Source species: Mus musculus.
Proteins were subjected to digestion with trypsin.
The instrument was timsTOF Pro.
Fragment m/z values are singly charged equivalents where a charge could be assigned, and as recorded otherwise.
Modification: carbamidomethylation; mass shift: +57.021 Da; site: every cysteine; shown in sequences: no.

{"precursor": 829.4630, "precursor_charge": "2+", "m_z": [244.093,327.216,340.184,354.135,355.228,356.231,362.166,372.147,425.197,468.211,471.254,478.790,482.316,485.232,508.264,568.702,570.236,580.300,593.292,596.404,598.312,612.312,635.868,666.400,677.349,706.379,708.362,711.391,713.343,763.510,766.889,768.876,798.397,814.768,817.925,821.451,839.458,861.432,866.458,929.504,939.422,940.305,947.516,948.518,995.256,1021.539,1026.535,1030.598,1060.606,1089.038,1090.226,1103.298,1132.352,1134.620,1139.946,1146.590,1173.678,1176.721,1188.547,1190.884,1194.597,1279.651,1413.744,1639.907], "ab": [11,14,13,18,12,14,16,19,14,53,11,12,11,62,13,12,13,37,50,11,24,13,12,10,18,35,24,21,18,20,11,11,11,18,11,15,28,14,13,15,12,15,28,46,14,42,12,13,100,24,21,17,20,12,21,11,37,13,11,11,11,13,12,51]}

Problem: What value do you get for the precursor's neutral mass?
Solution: The value is 1656.911 Da, the product of (m/z − 1.00728) and 2.

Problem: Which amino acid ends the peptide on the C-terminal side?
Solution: The residue is lysine (K).

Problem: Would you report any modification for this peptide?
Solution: Nope.

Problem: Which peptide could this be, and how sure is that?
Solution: {"QDQLILQIISLMDK": "99%"}

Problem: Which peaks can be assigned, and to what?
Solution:
* 244.093 = b2
* 354.135 = b3-18
* 372.147 = b3
* 468.211 = b4-17
* 485.232 = b4
* 580.300 = b5-18
* 593.292 = y5
* 598.312 = b5
* 706.379 = y6
* 711.391 = b6
* 821.451 = b7-18
* 839.458 = b7
* 929.504 = y8-18
* 947.516 = y8
* 1060.606 = y9
* 1173.678 = y10

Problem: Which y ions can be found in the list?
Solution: y5, y6, y8, y9 and y10.